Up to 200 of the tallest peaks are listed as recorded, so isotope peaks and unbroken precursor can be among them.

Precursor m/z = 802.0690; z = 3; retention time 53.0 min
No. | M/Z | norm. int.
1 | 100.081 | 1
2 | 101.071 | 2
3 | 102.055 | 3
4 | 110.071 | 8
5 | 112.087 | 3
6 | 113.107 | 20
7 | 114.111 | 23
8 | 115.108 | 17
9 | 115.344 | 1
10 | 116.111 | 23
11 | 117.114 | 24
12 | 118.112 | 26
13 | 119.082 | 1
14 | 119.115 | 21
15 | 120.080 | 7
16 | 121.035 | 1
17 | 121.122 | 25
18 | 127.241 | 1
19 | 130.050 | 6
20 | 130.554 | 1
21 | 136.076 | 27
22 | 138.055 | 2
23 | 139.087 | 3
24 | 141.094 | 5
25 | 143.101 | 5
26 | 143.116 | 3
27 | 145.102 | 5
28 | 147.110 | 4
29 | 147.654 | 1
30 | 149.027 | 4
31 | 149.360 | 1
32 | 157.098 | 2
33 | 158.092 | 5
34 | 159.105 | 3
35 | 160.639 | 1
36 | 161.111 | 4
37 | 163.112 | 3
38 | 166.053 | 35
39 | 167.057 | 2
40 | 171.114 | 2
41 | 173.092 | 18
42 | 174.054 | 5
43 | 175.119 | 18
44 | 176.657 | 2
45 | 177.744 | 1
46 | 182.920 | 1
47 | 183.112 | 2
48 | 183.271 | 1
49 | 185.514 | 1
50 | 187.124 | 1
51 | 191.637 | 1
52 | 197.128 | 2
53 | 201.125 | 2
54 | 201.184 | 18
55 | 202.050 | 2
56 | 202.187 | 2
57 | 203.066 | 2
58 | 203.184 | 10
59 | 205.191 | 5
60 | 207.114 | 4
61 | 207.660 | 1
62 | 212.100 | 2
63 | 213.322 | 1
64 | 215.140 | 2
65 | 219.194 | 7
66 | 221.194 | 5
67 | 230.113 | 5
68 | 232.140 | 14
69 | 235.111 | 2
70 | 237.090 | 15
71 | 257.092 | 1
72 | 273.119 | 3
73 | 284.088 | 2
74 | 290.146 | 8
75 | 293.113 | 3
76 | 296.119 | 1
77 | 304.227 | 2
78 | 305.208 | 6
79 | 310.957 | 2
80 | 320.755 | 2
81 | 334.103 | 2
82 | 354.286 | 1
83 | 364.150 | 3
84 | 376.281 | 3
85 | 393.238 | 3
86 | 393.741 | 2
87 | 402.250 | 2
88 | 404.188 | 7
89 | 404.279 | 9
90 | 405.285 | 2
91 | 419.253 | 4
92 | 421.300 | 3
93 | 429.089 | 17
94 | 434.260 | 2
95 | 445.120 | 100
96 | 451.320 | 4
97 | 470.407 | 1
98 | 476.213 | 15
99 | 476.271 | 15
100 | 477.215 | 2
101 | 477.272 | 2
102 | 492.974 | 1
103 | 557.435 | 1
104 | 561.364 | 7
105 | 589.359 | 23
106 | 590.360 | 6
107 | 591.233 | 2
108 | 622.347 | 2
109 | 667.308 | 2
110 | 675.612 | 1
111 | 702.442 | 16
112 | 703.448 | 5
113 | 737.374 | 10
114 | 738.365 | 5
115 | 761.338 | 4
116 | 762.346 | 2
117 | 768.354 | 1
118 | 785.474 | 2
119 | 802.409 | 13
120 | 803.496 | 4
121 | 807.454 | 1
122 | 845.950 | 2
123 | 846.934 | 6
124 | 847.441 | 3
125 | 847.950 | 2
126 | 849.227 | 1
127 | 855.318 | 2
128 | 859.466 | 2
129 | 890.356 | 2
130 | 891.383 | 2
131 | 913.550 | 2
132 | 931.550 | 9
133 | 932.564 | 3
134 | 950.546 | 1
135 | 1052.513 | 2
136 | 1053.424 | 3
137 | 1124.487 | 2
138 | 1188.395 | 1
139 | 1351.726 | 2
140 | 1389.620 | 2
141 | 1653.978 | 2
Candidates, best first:
1) [+304.2054]-NGIITQYSVAYEAVDGEDR (prob. 0.99)
Elemental formula: C97[13C]7H162N27[15N]O37 | Precursor mass error: -0.4 ppm | Intensity explained: 44% | Neutral mass: 2403.185 Da
Fragment assignments: 175.119 = y1 +R | 290.146 = y2 +D | 476.213 = y4 +GE | 591.233 = y5 +D | 296.119 = y5^2+ | 761.338 = y7 +AV | 890.356 = y8 +E | 1053.424 = y9 +Y | 1124.487 = y10 +A | 419.253 = b1 +[+304.2054]-N | 476.271 = b2 +G | 589.359 = b3 +I | 702.442 = b4 +I | 931.550 = b6 +TQ | 1351.726 = b10 | 158.092 = y1-17 | 273.119 = y2-17 | 785.474 = b5-18 | 913.550 = b6-18 | 561.364 = a3 | 364.150 = int. AYE | 101.071 = Q immonium | 102.055 = E immonium | 112.087 = R-17 immonium | 136.076 = Y immonium | 305.208 = whole tag | 113.107 = reporter ion | 114.111 = reporter ion | 115.108 = reporter ion | 116.111 = reporter ion | 117.114 = reporter ion | 118.112 = reporter ion | 119.115 = reporter ion | 121.122 = reporter ion | 477.215 = y4 13C | 477.272 = b2 13C | 590.360 = b3 13C | 703.448 = b4 13C | 762.346 = y7 13C | 932.564 = b6 13C

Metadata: The sample originates from Rattus rattus. Conditions of this sample: material: INS-1E insulinoma cells; strain: INS-1E. The sample was digested using trypsin. Spectra were acquired by HCD fragmentation; the instrument was LTQ Orbitrap Velos.